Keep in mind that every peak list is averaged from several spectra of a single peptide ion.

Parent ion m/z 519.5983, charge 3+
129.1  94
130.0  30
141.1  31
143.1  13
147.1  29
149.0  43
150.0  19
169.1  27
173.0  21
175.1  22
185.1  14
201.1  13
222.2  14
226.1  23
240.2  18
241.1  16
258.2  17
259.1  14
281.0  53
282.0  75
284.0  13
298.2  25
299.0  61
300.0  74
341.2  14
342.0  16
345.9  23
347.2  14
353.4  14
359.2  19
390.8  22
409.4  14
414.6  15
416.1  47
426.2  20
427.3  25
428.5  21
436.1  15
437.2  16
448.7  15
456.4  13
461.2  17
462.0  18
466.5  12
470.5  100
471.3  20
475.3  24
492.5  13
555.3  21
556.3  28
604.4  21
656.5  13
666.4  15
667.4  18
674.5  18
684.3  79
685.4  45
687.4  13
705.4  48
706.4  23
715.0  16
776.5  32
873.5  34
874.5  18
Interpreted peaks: 147.1 (y1), 347.2 (y3), 475.3 (y4), 604.4 (y5), 705.4 (y6), 776.5 (y7), 873.5 (y8), 437.2 (y8^2), 715.0 (y13^2), 226.1 (b2), 149.0 (b3^2), 426.2 (b4), 555.3 (b5), 684.3 (b6), 129.1 (y1-H2O), 258.2 (y2-H2O), 687.4 (y6-H2O), 666.4 (y12^2 or b6-H2O), 685.4 (b6+i), 706.4 (y6+i), 874.5 (y8+i)
Match: KPAEEEPATEKAEK - 0.99
Elemental formula: C66H109N17O26
Calculated monoisotopic mass: 1555.7730 Da
Share of listed intensity explained: 37%
From protein: Histone H2B.3 (Q43261)
Residues: 13-26
Protein's organism: Zea mays
Order not fixed by the main ion series: A12-E13

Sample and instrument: The sample was prepared from Zea mays. Peptides were fragmented with HCD. Low-resolution MS/MS; allow 0.5 m/z on fragment masses.